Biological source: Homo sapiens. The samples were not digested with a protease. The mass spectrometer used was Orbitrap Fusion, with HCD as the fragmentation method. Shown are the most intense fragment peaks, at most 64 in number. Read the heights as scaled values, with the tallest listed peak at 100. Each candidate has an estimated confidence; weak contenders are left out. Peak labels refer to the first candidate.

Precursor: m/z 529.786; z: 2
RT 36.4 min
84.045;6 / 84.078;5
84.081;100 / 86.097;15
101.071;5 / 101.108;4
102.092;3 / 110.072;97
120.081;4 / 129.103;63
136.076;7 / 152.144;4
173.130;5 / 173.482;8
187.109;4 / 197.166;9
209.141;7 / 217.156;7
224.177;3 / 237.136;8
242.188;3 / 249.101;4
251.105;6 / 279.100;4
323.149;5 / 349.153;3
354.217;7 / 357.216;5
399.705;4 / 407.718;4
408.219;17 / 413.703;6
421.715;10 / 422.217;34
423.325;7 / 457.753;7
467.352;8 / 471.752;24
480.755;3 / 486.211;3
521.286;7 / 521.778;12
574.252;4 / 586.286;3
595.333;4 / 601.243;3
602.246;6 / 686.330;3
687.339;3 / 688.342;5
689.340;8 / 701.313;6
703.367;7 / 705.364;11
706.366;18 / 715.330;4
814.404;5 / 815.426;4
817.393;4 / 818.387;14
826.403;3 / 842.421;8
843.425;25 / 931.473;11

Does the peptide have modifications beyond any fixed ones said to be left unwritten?
None.

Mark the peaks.
217.16 y_2 | 354.22 y_3 | 817.39 y_7 | 242.19 b_2 | 357.22 b_3 | 705.36 b_6 | 842.42 b_7 | 421.72 b_7++ | 224.18 b_2-H2O | 688.34 b_6-NH3 | 101.11 a_1 | 323.15 int(GQH) | 349.15 int(YGQ) | 422.22 int(GQHV) | 486.21 int(YGQH) | 84.05 immonium Q-NH3 | 84.08 immonium K-NH3 | 86.10 immonium L/I | 101.07 immonium Q | 110.07 immonium H | 136.08 immonium Y

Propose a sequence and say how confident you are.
{"KLDYGQHVV": "99%"}

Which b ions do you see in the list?
b2, b3, b6 and b7.